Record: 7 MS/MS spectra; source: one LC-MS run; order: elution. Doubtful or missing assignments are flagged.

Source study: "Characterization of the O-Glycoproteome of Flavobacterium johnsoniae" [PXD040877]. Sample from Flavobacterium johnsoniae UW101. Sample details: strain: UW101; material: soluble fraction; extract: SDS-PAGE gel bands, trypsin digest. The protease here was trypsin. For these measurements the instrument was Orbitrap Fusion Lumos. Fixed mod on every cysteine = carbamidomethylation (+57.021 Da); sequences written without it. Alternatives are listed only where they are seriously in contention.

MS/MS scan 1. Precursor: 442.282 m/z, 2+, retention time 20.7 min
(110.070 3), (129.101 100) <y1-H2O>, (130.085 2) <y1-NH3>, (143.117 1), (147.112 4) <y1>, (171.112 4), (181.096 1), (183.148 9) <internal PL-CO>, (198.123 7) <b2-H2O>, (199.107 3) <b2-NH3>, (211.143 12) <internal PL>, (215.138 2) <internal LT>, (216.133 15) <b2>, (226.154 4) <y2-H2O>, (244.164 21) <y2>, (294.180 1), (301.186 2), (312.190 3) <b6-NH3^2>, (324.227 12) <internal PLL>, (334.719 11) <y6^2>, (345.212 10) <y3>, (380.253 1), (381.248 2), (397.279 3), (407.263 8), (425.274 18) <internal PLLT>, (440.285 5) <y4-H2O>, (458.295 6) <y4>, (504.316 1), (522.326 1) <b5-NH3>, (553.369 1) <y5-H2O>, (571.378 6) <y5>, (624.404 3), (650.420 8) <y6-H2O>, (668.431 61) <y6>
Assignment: SKPLLTPK - very strong
Monoisotopic mass: 882.5539 Da
Share of listed intensity explained: 91%
Protein: Acetylxylan esterase (Fjoh_4084, A5FCH2)
Organism: Flavobacterium johnsoniae

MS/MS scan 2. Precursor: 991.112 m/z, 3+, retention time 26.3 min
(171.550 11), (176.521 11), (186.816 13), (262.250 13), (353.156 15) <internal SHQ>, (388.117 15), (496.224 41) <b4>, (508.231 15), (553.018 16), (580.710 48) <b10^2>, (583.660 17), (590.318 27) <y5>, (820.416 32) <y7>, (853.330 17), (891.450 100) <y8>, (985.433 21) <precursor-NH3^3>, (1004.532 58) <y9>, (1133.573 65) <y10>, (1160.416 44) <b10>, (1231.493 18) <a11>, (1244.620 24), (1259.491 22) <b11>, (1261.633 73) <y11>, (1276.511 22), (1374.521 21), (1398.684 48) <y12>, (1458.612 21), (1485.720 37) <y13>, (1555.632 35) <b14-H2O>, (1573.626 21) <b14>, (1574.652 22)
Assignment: RHSDACGCSEVNLSHQEIATELNTSR - strong
Monoisotopic mass: 2970.3308 Da
Share of listed intensity explained: 75%
Protein: Transcriptional regulator, Crp/Fnr family (Fjoh_4871, A5FAA1)
Organism: Flavobacterium johnsoniae

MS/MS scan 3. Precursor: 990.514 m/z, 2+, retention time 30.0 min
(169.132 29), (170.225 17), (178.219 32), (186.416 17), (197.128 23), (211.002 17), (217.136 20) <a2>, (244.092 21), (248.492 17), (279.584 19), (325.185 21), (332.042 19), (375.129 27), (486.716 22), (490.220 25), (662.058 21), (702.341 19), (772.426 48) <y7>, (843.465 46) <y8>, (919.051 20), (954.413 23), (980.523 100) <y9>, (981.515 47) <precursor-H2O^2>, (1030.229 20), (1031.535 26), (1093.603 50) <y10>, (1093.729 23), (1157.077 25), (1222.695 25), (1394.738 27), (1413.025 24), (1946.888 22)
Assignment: LMQDVGDKLHAGNIELAR - weak

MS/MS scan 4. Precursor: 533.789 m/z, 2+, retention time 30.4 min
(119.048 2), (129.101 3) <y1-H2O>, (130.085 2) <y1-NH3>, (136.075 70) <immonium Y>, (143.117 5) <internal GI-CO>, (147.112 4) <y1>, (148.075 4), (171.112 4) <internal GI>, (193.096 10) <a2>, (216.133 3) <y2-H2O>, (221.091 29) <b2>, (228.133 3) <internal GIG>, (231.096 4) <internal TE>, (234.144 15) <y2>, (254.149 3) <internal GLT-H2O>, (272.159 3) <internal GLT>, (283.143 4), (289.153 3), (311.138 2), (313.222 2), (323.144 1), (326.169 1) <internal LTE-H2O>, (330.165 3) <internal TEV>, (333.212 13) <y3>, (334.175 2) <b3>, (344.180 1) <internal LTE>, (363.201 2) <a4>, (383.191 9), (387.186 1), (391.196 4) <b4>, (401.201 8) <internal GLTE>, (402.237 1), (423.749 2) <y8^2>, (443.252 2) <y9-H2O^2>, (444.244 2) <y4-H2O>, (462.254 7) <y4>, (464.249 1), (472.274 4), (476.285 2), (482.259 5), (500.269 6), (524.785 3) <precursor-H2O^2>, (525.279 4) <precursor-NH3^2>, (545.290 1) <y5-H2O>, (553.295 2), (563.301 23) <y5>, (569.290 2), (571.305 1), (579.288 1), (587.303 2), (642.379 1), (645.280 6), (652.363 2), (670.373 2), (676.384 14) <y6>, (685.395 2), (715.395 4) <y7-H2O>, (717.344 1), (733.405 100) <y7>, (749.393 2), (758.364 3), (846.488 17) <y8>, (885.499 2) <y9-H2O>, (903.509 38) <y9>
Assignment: YGIGLTEVSK - very strong
Monoisotopic mass: 1065.5706 Da
Share of listed intensity explained: 85%
Protein: Outer membrane protein beta-barrel domain-containing protein (Fjoh_0127, A5FNR2)
Organism: Flavobacterium johnsoniae

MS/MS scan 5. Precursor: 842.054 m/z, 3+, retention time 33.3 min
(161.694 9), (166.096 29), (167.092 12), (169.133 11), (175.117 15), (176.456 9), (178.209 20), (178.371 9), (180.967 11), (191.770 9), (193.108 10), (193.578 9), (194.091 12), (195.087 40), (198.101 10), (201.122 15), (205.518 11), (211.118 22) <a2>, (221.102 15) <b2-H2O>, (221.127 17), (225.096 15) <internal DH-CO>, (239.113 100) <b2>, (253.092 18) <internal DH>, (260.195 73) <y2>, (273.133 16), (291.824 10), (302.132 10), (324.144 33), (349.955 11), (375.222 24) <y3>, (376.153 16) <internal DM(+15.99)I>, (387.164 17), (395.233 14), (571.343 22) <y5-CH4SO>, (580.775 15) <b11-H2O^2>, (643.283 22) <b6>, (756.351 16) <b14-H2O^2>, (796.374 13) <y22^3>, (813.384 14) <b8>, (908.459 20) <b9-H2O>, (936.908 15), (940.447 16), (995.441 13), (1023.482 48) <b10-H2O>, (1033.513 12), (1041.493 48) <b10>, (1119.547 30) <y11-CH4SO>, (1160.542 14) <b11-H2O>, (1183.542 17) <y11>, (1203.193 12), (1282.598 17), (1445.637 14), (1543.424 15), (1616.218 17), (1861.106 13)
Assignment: HTFGAELGIDHYTSASSDM(+15.99)IDLK - strong
Monoisotopic mass: 2523.1588 Da
Share of listed intensity explained: 52%
Protein: DUF3570 domain-containing protein (Fjoh_4468, A5FBF5)
Organism: Flavobacterium johnsoniae

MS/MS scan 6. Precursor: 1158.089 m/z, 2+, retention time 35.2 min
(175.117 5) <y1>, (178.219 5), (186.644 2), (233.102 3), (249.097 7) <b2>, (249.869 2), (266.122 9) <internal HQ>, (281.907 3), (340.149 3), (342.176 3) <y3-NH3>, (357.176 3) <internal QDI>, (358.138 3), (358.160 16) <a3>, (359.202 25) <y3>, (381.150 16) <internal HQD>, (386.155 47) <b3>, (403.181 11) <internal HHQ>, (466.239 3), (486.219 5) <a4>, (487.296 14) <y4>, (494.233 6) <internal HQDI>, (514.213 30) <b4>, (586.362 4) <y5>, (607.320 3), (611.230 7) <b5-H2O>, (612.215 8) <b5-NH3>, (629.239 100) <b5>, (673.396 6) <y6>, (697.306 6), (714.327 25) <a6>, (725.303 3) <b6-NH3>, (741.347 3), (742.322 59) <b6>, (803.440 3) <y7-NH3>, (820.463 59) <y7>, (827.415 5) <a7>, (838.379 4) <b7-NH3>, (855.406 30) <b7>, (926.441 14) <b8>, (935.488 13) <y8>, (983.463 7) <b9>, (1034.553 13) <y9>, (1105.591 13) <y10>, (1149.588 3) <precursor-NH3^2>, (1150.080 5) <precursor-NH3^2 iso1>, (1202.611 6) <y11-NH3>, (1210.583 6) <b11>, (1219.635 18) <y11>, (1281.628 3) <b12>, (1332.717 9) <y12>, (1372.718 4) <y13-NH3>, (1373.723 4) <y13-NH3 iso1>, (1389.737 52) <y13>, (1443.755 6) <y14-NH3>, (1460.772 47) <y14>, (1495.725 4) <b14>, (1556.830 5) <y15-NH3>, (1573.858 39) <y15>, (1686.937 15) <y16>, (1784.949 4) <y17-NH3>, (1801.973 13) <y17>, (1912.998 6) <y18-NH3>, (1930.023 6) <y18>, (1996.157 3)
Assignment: (-17.03)-QHHQDILAGLNAVDFSVKPSR - very strong
Monoisotopic mass: 2314.1818 Da
Share of listed intensity explained: 95%
Protein: Peptidase family S33-like protein (Fjoh_1699, A5FJ84)
Organism: Flavobacterium johnsoniae

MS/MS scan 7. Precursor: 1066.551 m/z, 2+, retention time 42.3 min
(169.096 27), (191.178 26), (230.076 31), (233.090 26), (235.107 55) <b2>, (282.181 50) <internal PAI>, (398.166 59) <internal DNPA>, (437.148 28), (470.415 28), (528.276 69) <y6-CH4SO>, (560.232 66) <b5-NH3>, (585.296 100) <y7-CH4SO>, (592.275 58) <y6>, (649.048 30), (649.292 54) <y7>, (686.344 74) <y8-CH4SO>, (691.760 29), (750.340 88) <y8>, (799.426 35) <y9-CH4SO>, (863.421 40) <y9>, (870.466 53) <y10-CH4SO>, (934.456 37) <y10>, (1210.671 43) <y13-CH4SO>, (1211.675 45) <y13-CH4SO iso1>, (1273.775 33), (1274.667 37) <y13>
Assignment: YAIDNPAILNLALTGPM(+15.99)GSGK - strong
Monoisotopic mass: 2131.0983 Da
Share of listed intensity explained: 79%
Protein: YobI-like P-loop NTPase domain-containing protein (Fjoh_3146, A5FF60)
Organism: Flavobacterium johnsoniae